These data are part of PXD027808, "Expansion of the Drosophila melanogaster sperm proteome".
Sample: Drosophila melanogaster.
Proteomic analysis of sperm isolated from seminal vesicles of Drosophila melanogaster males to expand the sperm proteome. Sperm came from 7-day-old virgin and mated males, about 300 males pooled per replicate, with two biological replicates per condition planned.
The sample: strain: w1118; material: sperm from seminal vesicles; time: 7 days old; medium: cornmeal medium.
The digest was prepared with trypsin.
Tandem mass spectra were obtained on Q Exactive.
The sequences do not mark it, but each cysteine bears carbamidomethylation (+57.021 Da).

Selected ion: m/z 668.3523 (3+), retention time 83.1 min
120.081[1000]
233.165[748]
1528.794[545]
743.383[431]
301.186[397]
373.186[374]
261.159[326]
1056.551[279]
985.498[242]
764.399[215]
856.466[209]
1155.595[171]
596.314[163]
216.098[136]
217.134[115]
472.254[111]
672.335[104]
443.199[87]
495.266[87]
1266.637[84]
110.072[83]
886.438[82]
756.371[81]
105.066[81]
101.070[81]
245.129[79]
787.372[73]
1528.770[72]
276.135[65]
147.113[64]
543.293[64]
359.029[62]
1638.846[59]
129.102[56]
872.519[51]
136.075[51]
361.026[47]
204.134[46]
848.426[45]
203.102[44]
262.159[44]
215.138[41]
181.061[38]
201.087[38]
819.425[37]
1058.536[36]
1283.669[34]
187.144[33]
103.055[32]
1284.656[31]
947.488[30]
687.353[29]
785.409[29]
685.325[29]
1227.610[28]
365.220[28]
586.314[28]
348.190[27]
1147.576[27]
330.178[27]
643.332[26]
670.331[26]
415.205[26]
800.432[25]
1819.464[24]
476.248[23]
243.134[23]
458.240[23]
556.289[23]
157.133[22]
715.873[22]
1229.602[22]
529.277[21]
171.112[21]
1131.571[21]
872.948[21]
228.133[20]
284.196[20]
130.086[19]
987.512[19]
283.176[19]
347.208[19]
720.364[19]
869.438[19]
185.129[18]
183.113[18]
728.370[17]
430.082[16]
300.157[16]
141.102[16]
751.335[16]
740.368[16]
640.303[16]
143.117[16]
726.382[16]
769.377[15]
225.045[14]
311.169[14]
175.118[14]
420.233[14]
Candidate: FLSQPFQVAEIFTGHPGK
Estimated probability: 99%
Molecular formula: C95H139N23O25 | Error: +1.9 ppm | Bonds covered: 15 of 17 | Protein: ATP synthase subunit beta (ATPsynbetaL, Q8T4C4) | Residues: 507-524 | Neutral mass: 2002.035 Da
Peak labels:
- Imm-Q, 101.070
- Imm-H, 110.072
- Imm-F, 120.081
- y1-18, 129.102
- y1-17, 130.086
- internal VA-28, 143.117
- y1, 147.113
- internal VA, 171.112
- internal AE, 201.087
- y2, 204.134
- internal EI-28, 215.138
- internal SQ, 216.098
- internal PF-28, 217.134
- internal QV, 228.133
- a2, 233.165
- internal EI, 243.134
- internal PF, 245.129
- b2, 261.159
- internal FQ, 276.135
- y3-18, 283.176
- internal VAE, 300.157
- y3, 301.186
- b3-18, 330.178
- b3, 348.190
- internal QPF, 373.186
- y4-18, 420.233
- b4-18, 458.240
- internal PFQV, 472.254
- b4, 476.248
- y5, 495.266
- internal PFQVA, 543.293
- y6, 596.314
- internal PFQVAE, 672.335
- y13^2, 715.873
- b6, 720.364
- y7, 743.383
- y14^2, 764.399
- y15-18^2, 819.425
- b7, 848.426
- y8, 856.466
- b8, 947.488
- y9, 985.498
- y10, 1056.551
- b10, 1147.576
- y12-17, 1266.637
- y12, 1283.669